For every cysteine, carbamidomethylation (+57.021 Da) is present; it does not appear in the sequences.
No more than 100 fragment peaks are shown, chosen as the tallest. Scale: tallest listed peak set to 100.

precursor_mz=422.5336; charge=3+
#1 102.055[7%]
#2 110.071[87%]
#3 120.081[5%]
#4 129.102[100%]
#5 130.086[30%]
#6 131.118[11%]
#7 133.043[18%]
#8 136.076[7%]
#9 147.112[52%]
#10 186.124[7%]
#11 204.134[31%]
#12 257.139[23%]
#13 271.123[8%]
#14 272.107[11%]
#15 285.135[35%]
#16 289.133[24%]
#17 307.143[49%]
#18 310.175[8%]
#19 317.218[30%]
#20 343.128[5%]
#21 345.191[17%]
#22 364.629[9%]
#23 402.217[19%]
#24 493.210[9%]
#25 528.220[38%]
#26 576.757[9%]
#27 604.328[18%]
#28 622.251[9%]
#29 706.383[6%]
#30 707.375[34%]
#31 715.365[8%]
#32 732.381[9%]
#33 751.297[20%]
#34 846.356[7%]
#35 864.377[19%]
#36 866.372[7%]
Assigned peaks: {"147.112": "y1", "307.143": "y2", "493.210": "y4", "622.251": "y5", "751.297": "y6", "864.377": "y7", "576.757": "y9(2+)", "402.217": "b3", "129.102": "y1-H2O", "130.086": "y1-NH3", "289.133": "y2-H2O", "846.356": "y7-H2O", "102.055": "Imm-E", "133.043": "Imm-C(cam)"}
Top hit: LCKIEEADCK
ID confidence: 0.99
Other candidates: none in contention
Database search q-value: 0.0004
Measured neutral mass: 1264.579 Da
Order not fixed by the main ion series: C2-K3, A7-D8

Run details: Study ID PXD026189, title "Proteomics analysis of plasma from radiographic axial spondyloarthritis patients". The sample originates from Homo sapiens. Sample details: material: depleted plasma; treatment: adalimumab; clinical group: axial spondyloarthritis, responder. Protease for the digest: trypsin. Source instrument: Q Exactive HF.